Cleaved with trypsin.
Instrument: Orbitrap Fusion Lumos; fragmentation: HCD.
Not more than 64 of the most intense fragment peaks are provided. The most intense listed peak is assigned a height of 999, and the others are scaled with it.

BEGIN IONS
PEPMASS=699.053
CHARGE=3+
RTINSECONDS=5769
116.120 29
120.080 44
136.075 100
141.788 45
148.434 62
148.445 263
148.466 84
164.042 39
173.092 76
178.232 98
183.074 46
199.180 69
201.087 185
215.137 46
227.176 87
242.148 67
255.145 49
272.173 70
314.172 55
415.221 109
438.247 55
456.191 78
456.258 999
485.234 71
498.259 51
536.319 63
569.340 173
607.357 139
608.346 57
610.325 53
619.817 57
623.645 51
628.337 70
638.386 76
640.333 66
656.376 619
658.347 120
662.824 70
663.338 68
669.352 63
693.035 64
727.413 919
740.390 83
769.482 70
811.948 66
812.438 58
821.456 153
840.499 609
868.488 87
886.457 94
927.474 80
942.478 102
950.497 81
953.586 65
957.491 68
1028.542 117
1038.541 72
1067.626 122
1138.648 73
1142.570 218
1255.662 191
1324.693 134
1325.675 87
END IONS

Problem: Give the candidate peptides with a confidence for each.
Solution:
* AEITTAALDAANLLASIPSPR 99%

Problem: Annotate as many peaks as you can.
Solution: 272.173 (y2) | 456.258 (y4) | 569.340 (y5) | 656.376 (y6) | 727.413 (y7) | 840.499 (y8) | 953.586 (y9) | 1067.626 (y10) | 1138.648 (y11) | 201.087 (b2) | 314.172 (b3) | 415.221 (b4) | 658.347 (b7) | 886.457 (b9) | 957.491 (b10) | 1028.542 (b11) | 1142.570 (b12) | 1255.662 (b13) | 255.145 (y2-NH3) | 438.247 (y4-H2O) | 183.074 (b2-H2O) | 498.259 (b5-H2O) | 640.333 (b7-H2O) | 173.092 (a2) | 199.180 (internal-LL-CO) | 227.176 (internal-LL)

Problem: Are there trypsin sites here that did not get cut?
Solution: No site was missed.

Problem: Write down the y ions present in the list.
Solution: y2, y4, y5, y6, y7, y8, y9, y10 and y11.

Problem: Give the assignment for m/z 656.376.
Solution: m/z 656.376 is assigned as y6, that is, the last 6 residues (SIPSPR), charge 1+.

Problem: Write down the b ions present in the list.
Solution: b2, b3, b4, b7, b9, b10, b11, b12 and b13.